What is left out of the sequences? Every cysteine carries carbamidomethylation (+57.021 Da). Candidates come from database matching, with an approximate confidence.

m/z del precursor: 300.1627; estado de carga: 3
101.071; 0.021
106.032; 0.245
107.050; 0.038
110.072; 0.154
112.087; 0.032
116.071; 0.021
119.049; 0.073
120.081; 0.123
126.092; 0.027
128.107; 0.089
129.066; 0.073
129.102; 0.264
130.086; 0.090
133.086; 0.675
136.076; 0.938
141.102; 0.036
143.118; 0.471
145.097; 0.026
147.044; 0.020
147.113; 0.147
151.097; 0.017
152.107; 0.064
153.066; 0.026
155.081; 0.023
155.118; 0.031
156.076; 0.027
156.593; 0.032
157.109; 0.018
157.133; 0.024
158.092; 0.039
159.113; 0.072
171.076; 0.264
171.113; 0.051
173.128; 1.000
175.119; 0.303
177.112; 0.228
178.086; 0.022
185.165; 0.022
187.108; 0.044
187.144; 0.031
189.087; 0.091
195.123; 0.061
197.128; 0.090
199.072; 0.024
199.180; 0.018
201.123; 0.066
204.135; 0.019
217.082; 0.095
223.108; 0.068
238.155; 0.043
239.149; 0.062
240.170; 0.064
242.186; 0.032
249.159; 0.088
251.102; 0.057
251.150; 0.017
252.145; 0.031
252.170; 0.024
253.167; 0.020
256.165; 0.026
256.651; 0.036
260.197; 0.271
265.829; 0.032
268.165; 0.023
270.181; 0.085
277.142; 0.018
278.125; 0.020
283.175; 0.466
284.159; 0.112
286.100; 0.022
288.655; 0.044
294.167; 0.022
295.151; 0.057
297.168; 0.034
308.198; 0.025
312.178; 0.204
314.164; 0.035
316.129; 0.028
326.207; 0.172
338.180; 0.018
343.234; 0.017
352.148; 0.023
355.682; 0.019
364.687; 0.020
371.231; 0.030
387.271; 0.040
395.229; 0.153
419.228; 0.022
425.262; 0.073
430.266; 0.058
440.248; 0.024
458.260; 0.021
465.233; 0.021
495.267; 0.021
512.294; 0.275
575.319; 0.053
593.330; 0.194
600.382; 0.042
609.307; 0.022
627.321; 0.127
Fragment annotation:
175.119 y1 +R
312.178 y2 +H
156.593 y2++
425.262 y3 +I
512.294 y4 +S
256.651 y4++
627.321 y5 +D
314.164 y5++
364.687 y6++ +T
171.113 b2 +GL
157.109 y1-H2O
158.092 y1-NH3
294.167 y2-H2O
295.151 y2-NH3
495.267 y4-NH3
609.307 y5-H2O
355.682 y6-H2O++
143.118 a2
110.072 immonium H
112.087 immonium R-NH3
Sequence: GLTDSIHR
Match probability: 99%
Close rivals: none in contention
Monoisotopic mass: 897.4668 Da; Error: -0.6 ppm; Residues the ladder does not order: G1-L2

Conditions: The study covers Mycobacterium tuberculosis and Homo sapiens. Conditions of this sample: extract: FASP tryptic digest. Protease: trypsin. MS2 spectra: HCD, acquired on Q Exactive.